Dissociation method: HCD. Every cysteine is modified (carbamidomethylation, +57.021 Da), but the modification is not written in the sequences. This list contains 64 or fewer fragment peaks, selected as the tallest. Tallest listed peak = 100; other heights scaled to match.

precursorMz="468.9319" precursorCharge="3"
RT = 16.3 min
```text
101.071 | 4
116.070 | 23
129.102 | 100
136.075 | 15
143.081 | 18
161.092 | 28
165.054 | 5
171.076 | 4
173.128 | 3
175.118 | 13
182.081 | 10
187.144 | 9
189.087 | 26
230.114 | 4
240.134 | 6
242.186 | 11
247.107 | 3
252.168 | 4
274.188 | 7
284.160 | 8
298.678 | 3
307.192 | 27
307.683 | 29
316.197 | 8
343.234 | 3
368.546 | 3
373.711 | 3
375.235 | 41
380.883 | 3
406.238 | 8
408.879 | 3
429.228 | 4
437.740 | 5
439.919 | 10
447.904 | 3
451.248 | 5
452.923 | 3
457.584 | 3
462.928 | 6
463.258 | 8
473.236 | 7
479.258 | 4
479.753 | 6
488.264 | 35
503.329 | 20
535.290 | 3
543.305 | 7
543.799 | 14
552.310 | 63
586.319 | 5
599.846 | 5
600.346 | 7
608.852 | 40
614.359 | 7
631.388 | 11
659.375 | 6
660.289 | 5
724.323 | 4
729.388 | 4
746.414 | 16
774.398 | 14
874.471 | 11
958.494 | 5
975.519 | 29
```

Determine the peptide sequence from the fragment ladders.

The precursor m/z of 468.9319 at charge 3+ translates to a neutral mass of 1403.774 Da.

Reading from the C-terminal end, the y series starts at water plus a proton (19.018):
y1 175.118: +156.100 = R
y2 274.188: +99.070 = V
y3 375.235: +101.047 = T
y4 503.329: +128.094 = K
y5 631.388: +128.059 = Q
y6 746.414: +115.026 = D
y7 874.471: +128.057 = Q
y8 975.519: +101.048 = T
From the final y ion to the full peptide (MH+): 429.26 = an open gap

Beginning at a proton (1.007), read the b ions from the N-terminus:
b2 189.087: +188.080 = a gap consistent with G + M, or S + T
b ion 659.375: +470.288 = an open gap
b ion 774.398: +115.023 = D

From b 189.087, y 975.519 and the neutral mass: 241.18 = a gap consistent with K + L/I

Reading, N- to C-terminus: <188.080><241.18>TQDQKTVR (unresolved stretches are given as masses).

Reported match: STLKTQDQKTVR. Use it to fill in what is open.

188.080: ST, 188.080 by calculation
241.18: LK, 241.179 by calculation
The whole peptide comes to 1403.773 Da, against 1403.774 measured.

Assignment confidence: 99%
Assigned peaks:
- 552.310: y9^2
- 375.235: y3
- 608.852: y10^2
- 488.264: y8^2
- 307.683: y5-NH3^2
- 975.519: y8
- 161.092: a2
- 307.192: y5-H2O^2
- 189.087: b2
- 503.329: y4
- 746.414: y6
- 543.799: y9-NH3^2
- 774.398: b7
- 175.118: y1
- 874.471: y7
- 242.186: int LK
- 631.388: y5
- 439.919: y11^3
- 316.197: y5^2
- 284.160: b3-H2O
- 463.258: parent-NH3^3
- 406.238: y10^3
- 600.346: y10-H2O^2 13C
- 274.188: y2
- 614.359: y5-NH3
- 473.236: int KTQD
- 543.305: y9-H2O^2
- 659.375: b6
- 462.928: parent-H2O^3
- 479.753: y8-NH3^2
- 599.846: y10-H2O^2
- 437.740: y7^2
- 958.494: y8-NH3
- 230.114: int TQ
- 171.076: b2-H2O
- 429.228: y7-NH3^2
- 101.071: immonium Q
- 252.168: y4^2
- 479.258: y8-H2O^2
- 729.388: y6-NH3
- 373.711: y6^2
- 343.234: int TLK
- 368.546: y9^3